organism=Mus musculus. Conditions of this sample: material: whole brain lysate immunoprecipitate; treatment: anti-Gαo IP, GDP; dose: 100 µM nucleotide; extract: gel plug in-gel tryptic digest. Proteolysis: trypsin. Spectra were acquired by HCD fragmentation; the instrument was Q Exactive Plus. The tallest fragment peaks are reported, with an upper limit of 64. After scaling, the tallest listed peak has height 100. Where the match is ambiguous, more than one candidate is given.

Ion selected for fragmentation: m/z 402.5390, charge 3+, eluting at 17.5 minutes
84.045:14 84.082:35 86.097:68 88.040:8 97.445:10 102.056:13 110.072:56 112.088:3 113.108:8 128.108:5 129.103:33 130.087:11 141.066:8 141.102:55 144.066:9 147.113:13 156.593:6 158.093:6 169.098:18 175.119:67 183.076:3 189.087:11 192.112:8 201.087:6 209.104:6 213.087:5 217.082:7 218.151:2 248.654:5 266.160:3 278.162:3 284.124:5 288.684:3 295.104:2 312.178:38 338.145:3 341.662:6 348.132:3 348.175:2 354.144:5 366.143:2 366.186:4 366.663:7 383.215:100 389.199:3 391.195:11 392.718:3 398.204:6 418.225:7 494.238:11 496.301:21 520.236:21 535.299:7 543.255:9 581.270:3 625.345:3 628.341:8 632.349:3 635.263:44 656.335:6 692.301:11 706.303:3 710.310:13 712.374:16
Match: EAHK(+27.99)SEIAHR [weak] / (+27.99)-EAHKSEIAHR [very weak]
Same sequence; the site is what is uncertain.
Neutral mass: 1204.595 Da
Assignments, assuming the first:
m/z 84.045: immonium E-H2O
m/z 86.097: immonium L/I
m/z 102.056: a1
m/z 110.072: immonium H
m/z 112.088: immonium R-NH3
m/z 156.593: y2^2
m/z 158.093: y1-NH3
m/z 175.119: y1
m/z 183.076: b2-H2O
m/z 189.087: int. SE-CO
m/z 192.112: y3^2
m/z 201.087: b2
m/z 209.104: int. AH
m/z 217.082: int. SE
m/z 248.654: y4^2
m/z 312.178: y2
m/z 338.145: b3
m/z 348.175: y6-NH3^2
m/z 366.186: y3-NH3
m/z 383.215: y3
m/z 494.238: b4
m/z 496.301: y4
m/z 581.270: b5
m/z 625.345: y5
m/z 692.301: b6-H2O
m/z 710.310: b6
m/z 712.374: y6